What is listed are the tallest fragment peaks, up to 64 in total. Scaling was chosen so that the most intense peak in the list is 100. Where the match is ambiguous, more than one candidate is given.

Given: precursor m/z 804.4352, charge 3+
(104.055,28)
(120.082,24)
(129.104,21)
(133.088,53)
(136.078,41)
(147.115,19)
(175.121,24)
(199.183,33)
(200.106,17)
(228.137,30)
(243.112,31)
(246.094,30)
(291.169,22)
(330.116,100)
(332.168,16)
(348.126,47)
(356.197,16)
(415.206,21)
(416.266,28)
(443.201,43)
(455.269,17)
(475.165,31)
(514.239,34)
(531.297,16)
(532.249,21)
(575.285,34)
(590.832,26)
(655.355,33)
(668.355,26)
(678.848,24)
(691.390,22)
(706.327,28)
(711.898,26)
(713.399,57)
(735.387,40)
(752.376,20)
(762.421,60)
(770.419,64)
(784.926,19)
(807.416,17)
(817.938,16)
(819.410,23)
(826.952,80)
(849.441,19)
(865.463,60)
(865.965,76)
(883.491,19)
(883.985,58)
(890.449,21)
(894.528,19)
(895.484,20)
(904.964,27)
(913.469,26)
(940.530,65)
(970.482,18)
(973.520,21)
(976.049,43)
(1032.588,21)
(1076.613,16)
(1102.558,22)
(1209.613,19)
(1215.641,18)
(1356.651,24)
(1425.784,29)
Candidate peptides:
1. EAM(ox)LALNINPIIEPVRGGTDGSK 99%
Formula: C103H175N29O35S
Theoretical neutral mass: 2410.2526 Da
Cleavages seen: 12 of 22
From protein: Peptidase T (pepT, A0AB35FZT8)
Location: 344-366
Taxon: Leuconostoc gelidum
Stretches of unproven order: E1-M3, P10-I11, P14-D20, G21-S22
Annotated peaks:
104.055: imm M
129.104: y1-18
147.115: y1
228.137: internal LN
291.169: y3
330.116: b3-18
332.168: internal AM(ox)L
348.126: b3
443.201: b4-18
455.269: internal LNIN
514.239: b5-18
532.249: b5
713.399: y14^2
770.419: y15^2
826.952: y16^2
883.985: y17^2
940.530: y18^2
973.520: y10
976.049: y19^2
1032.588: y20^2
1102.558: y11
1215.641: y12
1425.784: y14

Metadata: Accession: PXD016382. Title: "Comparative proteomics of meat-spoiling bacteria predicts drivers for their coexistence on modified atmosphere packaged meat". The sample: material: bacterial cells; medium: meat simulation medium; time: exponential growth phase. Digestion protease: trypsin. Instrument used: Q Exactive HF-X. Fragmentation used: HCD.